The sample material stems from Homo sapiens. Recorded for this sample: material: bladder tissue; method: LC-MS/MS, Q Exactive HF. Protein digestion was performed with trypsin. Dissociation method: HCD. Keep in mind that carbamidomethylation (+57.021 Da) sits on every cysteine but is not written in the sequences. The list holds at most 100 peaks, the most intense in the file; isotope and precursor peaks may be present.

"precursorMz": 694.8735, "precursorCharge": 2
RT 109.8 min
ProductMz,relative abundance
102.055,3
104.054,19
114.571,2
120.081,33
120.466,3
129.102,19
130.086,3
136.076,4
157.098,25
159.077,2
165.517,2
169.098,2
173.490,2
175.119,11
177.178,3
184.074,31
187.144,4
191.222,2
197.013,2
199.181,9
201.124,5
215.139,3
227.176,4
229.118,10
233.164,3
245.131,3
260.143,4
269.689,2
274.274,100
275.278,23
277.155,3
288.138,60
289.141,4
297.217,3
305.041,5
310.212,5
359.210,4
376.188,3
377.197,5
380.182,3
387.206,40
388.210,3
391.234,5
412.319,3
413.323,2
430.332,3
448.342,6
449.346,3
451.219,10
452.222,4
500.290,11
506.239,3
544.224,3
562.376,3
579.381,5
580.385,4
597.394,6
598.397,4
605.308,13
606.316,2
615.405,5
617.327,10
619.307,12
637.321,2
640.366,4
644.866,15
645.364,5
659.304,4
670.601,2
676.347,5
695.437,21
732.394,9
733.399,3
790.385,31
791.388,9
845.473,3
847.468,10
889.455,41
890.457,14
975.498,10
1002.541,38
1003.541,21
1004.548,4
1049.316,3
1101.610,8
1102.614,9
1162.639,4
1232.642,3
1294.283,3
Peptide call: (carb)-LMVLVNAVEMAR - almost certain, 99%
Molecular formula: C59H105N17O17S2; Calculated mass: 1387.7316 Da; Precursor error: +0.6 ppm
Labelled peaks: b2 = 288.138 | y8 = 889.455 | b3 = 387.206 | y9 = 1002.541 | y7 = 790.385 | b1 = 157.098 | y9+i = 1003.541 | Imm-M = 104.054 | a1 = 129.102 | y8+i = 890.457 | y5 = 605.308 | b4 = 500.290 | y1 = 175.119 | internal-VE = 229.118 | y7+i = 791.388 | y10+i = 1102.614 | y10 = 1101.610 | y3 = 377.197 | internal-VE-28 = 201.124 | y6 = 676.347 | b2+i = 289.141 | y9+2i = 1004.548 | a3 = 359.210 | a2 = 260.143 | y4 = 506.239 | b3+i = 388.210 | y11 = 1232.642 | Imm-E = 102.055 | y5+i = 606.316